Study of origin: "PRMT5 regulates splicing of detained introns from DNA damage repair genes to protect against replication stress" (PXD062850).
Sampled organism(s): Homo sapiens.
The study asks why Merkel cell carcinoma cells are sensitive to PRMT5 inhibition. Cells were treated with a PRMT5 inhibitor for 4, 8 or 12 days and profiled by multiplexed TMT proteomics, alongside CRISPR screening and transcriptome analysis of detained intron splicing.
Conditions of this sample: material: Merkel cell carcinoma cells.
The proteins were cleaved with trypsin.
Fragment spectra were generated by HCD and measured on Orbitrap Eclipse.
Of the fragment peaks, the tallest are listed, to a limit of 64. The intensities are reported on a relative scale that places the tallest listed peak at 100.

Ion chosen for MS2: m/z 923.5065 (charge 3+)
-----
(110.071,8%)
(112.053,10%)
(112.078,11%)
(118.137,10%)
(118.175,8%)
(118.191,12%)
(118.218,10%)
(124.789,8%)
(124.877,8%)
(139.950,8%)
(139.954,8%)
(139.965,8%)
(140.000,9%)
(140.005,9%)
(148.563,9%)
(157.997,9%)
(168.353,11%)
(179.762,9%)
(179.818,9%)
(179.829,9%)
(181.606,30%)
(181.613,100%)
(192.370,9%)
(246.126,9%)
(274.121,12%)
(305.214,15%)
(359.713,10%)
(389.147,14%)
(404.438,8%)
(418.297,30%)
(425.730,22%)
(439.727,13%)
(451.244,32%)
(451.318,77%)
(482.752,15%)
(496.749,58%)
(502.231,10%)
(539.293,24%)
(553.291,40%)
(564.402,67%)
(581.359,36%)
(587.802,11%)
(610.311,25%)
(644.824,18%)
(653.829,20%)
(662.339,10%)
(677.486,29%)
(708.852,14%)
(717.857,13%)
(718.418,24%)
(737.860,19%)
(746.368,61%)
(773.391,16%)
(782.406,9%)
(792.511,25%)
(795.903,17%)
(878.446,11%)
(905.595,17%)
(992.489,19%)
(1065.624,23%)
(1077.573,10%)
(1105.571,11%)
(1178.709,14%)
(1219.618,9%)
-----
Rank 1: [TMTpro]-IYHC[Carbamidomethyl]NINSQGVIC[Carbamidomethyl]LDILK[TMTpro]
Confidence in the match: 99%
Mods: a TMTpro tag on the N-terminus, carbamidomethylation on C4, carbamidomethylation on C13 and a TMTpro tag on K18
Formula: C110[13C]14H204N28[15N]4O34S2
Explained intensity: 63%
Cleavages seen: 17 of 17
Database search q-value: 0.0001
Neutral mass: 2767.498 Da
Order taken from the database: none
Interpreted peaks: 110.071 is H immonium, 246.126 is internal IC[Carbamidomethyl]-CO, 274.121 is internal IC[Carbamidomethyl], 305.214 is tag ion, 359.713 is b3^2, 389.147 is internal C[Carbamidomethyl]LD, 418.297 is b1, 439.727 is b4^2, 451.318 is y1, 496.749 is b5^2, 502.231 is internal IC[Carbamidomethyl]LD, 553.291 is b6^2, 564.402 is y2, 581.359 is b2, 610.311 is b7^2, 644.824 is b8-H2O^2, 653.829 is b8^2, 677.486 is y3, 708.852 is b9-H2O^2, 717.857 is b9^2, 718.418 is b3, 737.860 is b10-NH3^2, 746.368 is b10^2, 792.511 is y4, 795.903 is b11^2, 878.446 is b4, 905.595 is y5, 992.489 is b5, 1065.624 is y6, 1077.573 is a6, 1105.571 is b6, 1178.709 is y7, 1219.618 is b7